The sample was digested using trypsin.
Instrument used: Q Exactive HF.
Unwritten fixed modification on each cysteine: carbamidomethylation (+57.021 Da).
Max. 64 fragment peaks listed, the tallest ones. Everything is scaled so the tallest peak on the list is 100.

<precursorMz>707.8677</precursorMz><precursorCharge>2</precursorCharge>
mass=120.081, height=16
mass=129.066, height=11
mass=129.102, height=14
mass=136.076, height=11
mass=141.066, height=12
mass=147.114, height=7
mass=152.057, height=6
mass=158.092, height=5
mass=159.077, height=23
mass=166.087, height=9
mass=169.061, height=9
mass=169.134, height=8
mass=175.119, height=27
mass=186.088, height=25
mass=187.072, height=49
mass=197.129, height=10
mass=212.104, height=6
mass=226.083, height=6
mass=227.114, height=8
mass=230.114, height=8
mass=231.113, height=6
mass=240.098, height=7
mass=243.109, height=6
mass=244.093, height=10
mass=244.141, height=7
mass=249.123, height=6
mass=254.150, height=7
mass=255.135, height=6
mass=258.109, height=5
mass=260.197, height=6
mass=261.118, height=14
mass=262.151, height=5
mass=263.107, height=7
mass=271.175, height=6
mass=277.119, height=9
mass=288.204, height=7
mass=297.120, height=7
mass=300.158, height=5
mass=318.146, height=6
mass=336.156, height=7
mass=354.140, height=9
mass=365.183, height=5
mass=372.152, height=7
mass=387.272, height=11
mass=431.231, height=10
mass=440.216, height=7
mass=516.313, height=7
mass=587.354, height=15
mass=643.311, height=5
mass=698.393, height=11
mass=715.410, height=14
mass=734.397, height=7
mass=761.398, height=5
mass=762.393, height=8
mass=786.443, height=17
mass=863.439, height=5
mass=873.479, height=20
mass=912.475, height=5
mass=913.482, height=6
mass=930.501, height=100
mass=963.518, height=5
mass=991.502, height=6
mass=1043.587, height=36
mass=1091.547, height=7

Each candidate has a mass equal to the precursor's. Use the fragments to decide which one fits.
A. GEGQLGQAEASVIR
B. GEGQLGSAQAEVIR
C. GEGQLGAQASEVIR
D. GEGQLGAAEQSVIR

The answer is B.

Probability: 99%
Interpreted peaks: y1-NH3 158.092 | a2 159.077 | b2-H2O 169.061 | y1 175.119 | internal GQ 186.088 | b2 187.072 | b3-H2O 226.083 | b3 244.093 | y2-NH3 271.175 | y2 288.204 | internal AEV 300.158 | b4-H2O 354.140 | b4 372.152 | y3 387.272 | y4 516.313 | y5 587.354 | y6 715.410 | y7 786.443 | y8 873.479 | y9-NH3 913.482 | y9 930.501 | y10 1043.587